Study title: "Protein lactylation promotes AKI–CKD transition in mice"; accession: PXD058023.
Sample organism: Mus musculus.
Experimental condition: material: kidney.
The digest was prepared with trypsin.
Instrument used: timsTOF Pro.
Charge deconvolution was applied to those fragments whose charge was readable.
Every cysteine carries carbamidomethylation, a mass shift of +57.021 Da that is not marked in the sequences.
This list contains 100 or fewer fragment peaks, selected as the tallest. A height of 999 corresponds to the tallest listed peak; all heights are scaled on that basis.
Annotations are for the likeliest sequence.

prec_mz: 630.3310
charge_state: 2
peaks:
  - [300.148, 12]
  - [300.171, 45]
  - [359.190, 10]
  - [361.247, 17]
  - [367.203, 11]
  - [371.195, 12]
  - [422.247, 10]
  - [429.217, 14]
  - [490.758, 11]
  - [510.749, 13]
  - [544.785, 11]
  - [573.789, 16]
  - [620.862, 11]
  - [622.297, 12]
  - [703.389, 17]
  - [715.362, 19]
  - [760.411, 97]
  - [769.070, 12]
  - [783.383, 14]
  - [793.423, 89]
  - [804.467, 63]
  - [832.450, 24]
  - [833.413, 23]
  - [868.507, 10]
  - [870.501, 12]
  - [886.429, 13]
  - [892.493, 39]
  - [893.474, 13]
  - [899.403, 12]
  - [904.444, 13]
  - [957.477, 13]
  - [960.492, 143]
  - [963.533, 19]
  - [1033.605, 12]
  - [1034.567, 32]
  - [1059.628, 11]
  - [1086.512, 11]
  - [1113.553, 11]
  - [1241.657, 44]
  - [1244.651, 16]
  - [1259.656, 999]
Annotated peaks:
| m/z | ion |
|---|---|
| 703.389 | y4 |
| 760.411 | y5 |
| 960.492 | y7 |
| 573.789 | y8^2 |
| 300.171 | b2 |
| 429.217 | b3 |
| 957.477 | b7 |
| 1259.656 | p |
Peptide call: LWEAGWK(+86.04)QR (90%)
Chemical formula: C59H86N16O15
Share of listed intensity explained: 68%
Cleavages seen: 6 of 8
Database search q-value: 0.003
Protein match: 5'-3' exoribonuclease 2 (Xrn2, Q9DBR1)
Protein positions: 511-519
Species: Mus musculus
Order not shown by the fragments: W6-K7, Q8-R9